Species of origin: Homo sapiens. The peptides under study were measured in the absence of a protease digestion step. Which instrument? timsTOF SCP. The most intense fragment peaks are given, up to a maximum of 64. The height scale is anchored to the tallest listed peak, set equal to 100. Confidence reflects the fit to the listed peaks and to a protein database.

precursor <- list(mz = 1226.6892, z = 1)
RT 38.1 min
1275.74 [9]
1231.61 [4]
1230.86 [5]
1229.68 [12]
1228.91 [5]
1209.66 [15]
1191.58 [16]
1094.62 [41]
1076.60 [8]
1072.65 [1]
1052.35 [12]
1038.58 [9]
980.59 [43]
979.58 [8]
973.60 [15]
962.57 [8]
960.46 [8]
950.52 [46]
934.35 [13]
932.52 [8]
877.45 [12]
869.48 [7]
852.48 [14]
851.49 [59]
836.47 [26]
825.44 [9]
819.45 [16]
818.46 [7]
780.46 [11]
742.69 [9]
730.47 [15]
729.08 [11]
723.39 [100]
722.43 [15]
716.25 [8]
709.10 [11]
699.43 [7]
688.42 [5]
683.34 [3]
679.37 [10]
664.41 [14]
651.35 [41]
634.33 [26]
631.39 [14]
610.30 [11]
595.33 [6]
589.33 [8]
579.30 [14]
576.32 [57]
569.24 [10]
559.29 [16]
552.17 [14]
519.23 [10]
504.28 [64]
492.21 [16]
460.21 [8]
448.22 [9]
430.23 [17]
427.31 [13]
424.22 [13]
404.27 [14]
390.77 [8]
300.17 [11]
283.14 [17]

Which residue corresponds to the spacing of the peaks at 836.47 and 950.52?
Observed difference: 114.05. Matching residue: asparagine (N). Residue mass: 114.04.

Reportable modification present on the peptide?
No, none.

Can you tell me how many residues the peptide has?
10 residues long.

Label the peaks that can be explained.
504.28: y_4 | 651.35: y_5 | 836.47: y_7 | 950.52: y_8 | 448.22: b_4 | 576.32: b_5 | 723.39: b_6 | 851.49: b_7 | 979.58: b_8 | 1094.62: b_9 | 634.33: y_5-NH3 | 818.46: y_7-H2O | 819.45: y_7-NH3 | 932.52: y_8-H2O | 559.29: b_5-NH3 | 962.57: b_8-NH3 | 1076.60: b_9-H2O | 1209.66: p-NH3 | 300.17: NGK internal | 404.27: KFK internal

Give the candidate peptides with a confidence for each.
- YINGKFKKDN (confidence 90%)

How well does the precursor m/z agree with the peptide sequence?
The m/z calculates to 1226.6528, so the error is +29.7 ppm.

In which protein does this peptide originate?
Cytochrome b-c1 complex subunit 10 (UQCR11, O14957), residues 47 to 56.

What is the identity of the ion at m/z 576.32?
m/z 576.32: b_5, the first 5 residues (YINGK), charge 1+.

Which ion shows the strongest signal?
m/z 723.39: b_6, the first 6 residues (YINGKF), charge 1+.